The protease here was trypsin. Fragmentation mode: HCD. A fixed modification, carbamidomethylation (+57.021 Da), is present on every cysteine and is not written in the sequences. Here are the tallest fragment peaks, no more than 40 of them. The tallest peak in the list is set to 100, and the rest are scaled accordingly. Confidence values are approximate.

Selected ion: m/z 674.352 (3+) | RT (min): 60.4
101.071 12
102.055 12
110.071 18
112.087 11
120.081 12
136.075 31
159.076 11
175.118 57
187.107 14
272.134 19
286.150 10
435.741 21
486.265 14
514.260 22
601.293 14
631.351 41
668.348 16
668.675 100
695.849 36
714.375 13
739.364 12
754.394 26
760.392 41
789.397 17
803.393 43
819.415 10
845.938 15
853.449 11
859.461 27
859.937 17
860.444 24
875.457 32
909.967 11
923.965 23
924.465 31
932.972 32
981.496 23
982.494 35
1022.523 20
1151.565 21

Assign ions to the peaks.
y1 at 175.12, y5 at 631.35, y6 at 760.39, y7 at 859.46, y8 at 1022.52, y9 at 1151.57, y12^2+ at 754.39, y14^2+ at 875.46, y15^2+ at 932.97, b2 at 272.13, b4 at 514.26, b5 at 601.29, b6 at 714.38, b7^2+ at 435.74, b11^2+ at 695.85, b12^2+ at 739.36, b13^2+ at 803.39, b14^2+ at 859.94, b15^2+ at 923.97, y2-NH3 at 286.15, y15-NH3^2+ at 924.47, b7-NH3 at 853.45, b8-NH3 at 982.49, a4 at 486.27, precursor-H2O^3+ at 668.35, precursor-NH3^3+ at 668.68, immonium Q at 101.07, immonium E at 102.06, immonium R-NH3 at 112.09, immonium Y at 136.08, b14^2+ 13C at 860.44

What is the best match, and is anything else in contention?
RDLESLREYVESQLQR 99%

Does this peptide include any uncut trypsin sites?
It contains 2, located after R1 and R7.

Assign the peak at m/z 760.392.
m/z: 760.392 | Ion: y6 | Description: the last 6 residues (ESQLQR), charge 1+

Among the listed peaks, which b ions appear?
b2, b4, b5, b6, b7, b11, b12, b13, b14 and b15.